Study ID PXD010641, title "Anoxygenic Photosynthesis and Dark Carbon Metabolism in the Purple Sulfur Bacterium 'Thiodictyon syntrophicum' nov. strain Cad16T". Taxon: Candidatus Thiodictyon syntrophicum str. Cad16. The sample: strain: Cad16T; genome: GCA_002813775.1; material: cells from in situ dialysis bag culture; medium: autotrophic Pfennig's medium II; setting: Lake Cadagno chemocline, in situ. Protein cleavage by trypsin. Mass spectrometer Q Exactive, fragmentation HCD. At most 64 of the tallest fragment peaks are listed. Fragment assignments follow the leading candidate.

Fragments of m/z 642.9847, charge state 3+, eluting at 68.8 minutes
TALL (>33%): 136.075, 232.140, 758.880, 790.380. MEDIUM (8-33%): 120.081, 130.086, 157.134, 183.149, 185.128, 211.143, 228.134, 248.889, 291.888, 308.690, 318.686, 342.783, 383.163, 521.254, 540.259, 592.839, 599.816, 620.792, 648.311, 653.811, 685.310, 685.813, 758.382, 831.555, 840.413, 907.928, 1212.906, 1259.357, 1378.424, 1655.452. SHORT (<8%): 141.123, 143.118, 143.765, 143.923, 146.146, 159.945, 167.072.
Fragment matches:
* 120.081 = imm F
* 136.075 = imm Y
* 157.134 = a2
* 183.149 = internal PI-CO
* 185.128 = b2
* 211.143 = internal PI
* 232.140 = y2
* 620.792 = y10 2+
* 685.310 = y11 2+
* 685.813 = y11 2+ M+1
* 758.382 = y13-CH4SO 2+
* 790.380 = y13 2+
Rank 1: IAYPIELFDRNM(ox)TDGR
Probability: 0.90
Runners-up: none in contention
Modified residues: oxidation on M12
Formula: C84H131N23O27S
Mass error: +0.9 ppm
Share of listed intensity explained: 51%
Bonds covered: 5 of 15
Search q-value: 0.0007
Precursor neutral mass: 1925.932 Da